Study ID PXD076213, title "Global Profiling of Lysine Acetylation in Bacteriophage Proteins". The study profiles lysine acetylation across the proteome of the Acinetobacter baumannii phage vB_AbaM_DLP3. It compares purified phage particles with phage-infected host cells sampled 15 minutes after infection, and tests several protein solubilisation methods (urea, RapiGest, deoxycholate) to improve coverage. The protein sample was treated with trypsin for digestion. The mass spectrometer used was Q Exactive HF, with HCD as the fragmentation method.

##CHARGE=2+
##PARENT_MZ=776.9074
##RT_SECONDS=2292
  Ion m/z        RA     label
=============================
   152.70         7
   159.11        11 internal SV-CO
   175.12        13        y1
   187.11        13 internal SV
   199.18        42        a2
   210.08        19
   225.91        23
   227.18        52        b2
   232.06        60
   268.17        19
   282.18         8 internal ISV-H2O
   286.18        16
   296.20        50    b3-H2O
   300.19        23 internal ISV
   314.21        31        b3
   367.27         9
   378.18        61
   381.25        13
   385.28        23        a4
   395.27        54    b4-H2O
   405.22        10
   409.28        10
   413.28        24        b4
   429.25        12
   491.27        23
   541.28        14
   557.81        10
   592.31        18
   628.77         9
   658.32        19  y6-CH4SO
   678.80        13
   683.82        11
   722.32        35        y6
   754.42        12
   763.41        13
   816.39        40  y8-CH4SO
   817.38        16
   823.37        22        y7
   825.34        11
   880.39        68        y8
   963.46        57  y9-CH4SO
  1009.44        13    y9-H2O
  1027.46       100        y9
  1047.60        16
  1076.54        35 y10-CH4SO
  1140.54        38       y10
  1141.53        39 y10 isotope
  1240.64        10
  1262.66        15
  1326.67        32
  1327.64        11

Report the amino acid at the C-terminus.
Arginine, i.e. R.

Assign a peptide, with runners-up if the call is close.
LISVIFGTPSM[Oxidation]SER
Confidence: 99%
Also possible: none

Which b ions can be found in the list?
b2, b3 and b4.

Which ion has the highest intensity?
The peak at m/z 1027.46 is y9: the last 9 residues (FGTPSMSER), charge 1+.

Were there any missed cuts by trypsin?
None were missed.